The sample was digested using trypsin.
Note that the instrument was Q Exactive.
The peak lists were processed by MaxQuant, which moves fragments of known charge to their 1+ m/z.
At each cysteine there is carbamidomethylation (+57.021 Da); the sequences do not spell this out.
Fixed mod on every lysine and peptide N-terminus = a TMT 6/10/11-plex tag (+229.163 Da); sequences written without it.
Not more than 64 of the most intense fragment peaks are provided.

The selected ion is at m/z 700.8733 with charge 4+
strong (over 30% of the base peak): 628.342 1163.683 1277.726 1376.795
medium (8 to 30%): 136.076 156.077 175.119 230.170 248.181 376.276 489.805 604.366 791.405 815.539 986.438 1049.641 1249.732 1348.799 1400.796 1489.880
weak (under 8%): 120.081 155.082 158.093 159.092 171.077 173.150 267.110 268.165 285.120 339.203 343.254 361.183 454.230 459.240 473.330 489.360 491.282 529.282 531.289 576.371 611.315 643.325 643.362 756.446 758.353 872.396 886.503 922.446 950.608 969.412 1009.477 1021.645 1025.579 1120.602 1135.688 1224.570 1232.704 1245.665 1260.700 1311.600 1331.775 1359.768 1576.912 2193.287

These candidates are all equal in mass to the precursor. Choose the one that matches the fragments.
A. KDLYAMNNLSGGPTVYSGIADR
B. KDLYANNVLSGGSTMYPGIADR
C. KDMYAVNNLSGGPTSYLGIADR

It's B: KDLYANNVLSGGSTMYPGIADR.

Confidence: 98%
Assigned peaks:
- 136.076: imm. Y
- 155.082: int PG
- 158.093: y1-NH3
- 175.119: y1
- 230.170: tag ion
- 268.165: int PGI
- 339.203: int PGIA
- 361.183: y3
- 454.230: int PGIAD
- 489.805: b4^2
- 531.289: y5
- 611.315: y6-NH3
- 628.342: y6
- 791.405: y7
- 815.539: b3
- 922.446: y8
- 1021.645: a5
- 1049.641: b5
- 1135.688: a6
- 1163.683: b6
- 1224.570: y12
- 1249.732: a7
- 1260.700: b7-NH3
- 1277.726: b7
- 1311.600: y13
- 1348.799: a8
- 1359.768: b8-NH3
- 1376.795: b8
- 1489.880: b9
- 1576.912: b10